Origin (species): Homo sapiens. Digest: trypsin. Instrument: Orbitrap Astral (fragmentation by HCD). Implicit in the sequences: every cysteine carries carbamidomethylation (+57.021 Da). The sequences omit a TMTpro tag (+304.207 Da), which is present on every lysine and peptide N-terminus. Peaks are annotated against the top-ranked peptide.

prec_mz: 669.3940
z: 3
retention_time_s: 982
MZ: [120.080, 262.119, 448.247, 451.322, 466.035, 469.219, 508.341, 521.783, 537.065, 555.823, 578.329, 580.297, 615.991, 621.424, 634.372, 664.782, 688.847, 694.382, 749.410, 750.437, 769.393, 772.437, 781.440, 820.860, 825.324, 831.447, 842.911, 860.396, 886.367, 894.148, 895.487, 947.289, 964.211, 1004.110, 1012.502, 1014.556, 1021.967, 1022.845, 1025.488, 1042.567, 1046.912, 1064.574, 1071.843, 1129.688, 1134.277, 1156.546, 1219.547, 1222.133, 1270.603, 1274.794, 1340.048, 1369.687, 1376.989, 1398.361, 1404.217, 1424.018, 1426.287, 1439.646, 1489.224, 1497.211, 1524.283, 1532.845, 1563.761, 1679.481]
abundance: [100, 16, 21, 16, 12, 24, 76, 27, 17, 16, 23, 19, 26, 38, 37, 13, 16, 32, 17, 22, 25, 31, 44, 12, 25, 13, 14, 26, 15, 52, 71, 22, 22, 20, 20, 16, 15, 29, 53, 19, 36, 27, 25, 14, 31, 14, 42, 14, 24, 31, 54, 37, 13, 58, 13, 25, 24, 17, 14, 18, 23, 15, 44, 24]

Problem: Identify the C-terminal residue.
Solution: Lysine, symbol K.

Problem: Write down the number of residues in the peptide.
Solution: Length: 12 residues.

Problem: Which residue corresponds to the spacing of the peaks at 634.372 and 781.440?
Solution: The gap is 147.068, which matches phenylalanine (F), residue mass 147.068.

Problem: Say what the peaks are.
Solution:
120.080	immonium F
451.322	y1
508.341	y2
621.424	y3
634.372	b3
781.440	b4
895.487	b5
1014.556	a6
1042.567	b6

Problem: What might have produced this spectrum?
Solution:
  LTDFNFLMVLGK (0.99)

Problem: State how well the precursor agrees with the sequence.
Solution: The theoretical value, m/z 669.3929, yields a relative error of +1.7 ppm.